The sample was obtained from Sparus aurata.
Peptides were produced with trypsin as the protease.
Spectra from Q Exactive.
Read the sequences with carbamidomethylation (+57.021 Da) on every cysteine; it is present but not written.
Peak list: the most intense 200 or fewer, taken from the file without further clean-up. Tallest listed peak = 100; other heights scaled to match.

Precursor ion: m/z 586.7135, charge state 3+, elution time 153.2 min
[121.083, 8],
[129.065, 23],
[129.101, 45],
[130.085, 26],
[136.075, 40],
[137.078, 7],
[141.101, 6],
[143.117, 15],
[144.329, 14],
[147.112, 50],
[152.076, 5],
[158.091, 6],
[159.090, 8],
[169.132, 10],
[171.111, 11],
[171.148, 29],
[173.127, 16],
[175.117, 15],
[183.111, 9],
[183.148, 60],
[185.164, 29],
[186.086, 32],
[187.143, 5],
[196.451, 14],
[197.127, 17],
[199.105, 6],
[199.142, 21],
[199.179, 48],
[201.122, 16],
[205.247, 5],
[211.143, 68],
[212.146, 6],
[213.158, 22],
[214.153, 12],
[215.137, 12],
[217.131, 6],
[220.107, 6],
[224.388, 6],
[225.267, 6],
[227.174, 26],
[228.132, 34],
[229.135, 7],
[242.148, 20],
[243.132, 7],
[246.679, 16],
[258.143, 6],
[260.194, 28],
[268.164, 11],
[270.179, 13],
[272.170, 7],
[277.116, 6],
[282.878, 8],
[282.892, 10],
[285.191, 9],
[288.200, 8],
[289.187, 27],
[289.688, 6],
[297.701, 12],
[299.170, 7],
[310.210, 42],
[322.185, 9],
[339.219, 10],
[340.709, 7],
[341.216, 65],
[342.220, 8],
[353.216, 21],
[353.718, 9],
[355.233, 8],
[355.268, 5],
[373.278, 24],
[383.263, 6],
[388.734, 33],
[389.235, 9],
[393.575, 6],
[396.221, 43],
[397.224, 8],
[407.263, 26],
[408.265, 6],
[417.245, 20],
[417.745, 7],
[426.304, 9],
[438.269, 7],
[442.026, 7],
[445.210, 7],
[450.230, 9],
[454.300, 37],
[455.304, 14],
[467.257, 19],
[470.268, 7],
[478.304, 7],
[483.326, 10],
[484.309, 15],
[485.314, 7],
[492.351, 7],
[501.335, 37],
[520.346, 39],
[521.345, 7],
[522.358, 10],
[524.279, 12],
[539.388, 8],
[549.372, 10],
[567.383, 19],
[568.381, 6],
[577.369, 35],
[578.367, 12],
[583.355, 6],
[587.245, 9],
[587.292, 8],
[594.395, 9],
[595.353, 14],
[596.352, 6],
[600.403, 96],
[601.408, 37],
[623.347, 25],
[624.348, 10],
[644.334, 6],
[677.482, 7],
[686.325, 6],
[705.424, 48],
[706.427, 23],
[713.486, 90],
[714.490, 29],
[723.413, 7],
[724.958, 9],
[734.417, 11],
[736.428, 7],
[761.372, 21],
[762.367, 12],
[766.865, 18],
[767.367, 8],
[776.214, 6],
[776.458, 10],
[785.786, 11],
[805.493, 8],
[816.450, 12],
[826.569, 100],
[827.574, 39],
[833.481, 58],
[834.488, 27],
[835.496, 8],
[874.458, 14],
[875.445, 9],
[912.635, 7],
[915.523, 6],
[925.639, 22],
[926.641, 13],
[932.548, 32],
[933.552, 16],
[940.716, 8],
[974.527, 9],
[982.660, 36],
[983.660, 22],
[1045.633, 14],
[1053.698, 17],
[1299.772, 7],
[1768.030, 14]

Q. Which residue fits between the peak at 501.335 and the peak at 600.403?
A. Difference 99.068, in line with valine (V) (residue mass 99.068).

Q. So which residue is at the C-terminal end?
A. Residue: lysine (K).

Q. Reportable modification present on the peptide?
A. Modifications to report: none.

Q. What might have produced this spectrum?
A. PLVPLGQAGVLLVQILK
Probability: 99%
Lower-ranked matches: none close

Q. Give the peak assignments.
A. 147.112 is y1; 260.194 is y2; 373.278 is y3; 187.143 is y3^2; 501.335 is y4; 600.403 is y5; 713.486 is y6; 826.569 is y7; 925.639 is y8; 982.660 is y9; 1053.698 is y10; 724.958 is y14^2; 211.143 is b2; 310.210 is b3; 407.263 is b4; 520.346 is b5; 577.369 is b6; 705.424 is b7; 776.458 is b8; 833.481 is b9; 932.548 is b10; 1045.633 is b11; 129.101 is y1-H2O; 130.085 is y1-NH3; 355.268 is y3-H2O; 483.326 is y4-H2O; 484.309 is y4-NH3; 816.450 is b9-NH3; 915.523 is b10-NH3; 183.148 is a2; 492.351 is a5; 549.372 is a6; 129.065 is internal AG; 143.117 is internal LG-CO; 158.091 is internal GQ-CO; 169.132 is internal VP-CO; 171.111 is internal LG; 185.164 is internal LV-CO; 186.086 is internal GQ; 197.127 is internal VP; 199.179 is internal LL-CO; 213.158 is internal LV; 214.153 is internal QI-CO; 227.174 is internal LL; 228.132 is internal VQ; 242.148 is internal QI; 268.164 is internal PLG; 270.179 is internal GVL; 299.170 is internal LGQ; 341.216 is internal LVQ; 355.233 is internal QIL; 383.263 is internal GVLL; 396.221 is internal PLGQ; 454.300 is internal LLVQ; 467.257 is internal PLGQA; 524.279 is internal PLGQAG; 212.146 is b2 M+1; 229.135 is internal VQ M+1; 342.220 is internal LVQ M+1; 397.224 is internal PLGQ M+1; 408.265 is b4 M+1; 455.304 is internal LLVQ M+1; 485.314 is y4-NH3 M+1; 521.345 is b5 M+1; 578.367 is b6 M+1; 601.408 is y5 M+1; 706.427 is b7 M+1; 714.490 is y6 M+1; 827.574 is y7 M+1; 834.488 is b9 M+1; 835.496 is b9 M+2; 926.641 is y8 M+1; 933.552 is b10 M+1; 983.660 is y9 M+1

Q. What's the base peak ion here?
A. The peak at m/z 826.569 is the ion y7, which here means the last 7 residues (LLVQILK), charge 1+.

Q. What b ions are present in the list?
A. b2, b3, b4, b5, b6, b7, b8, b9, b10 and b11.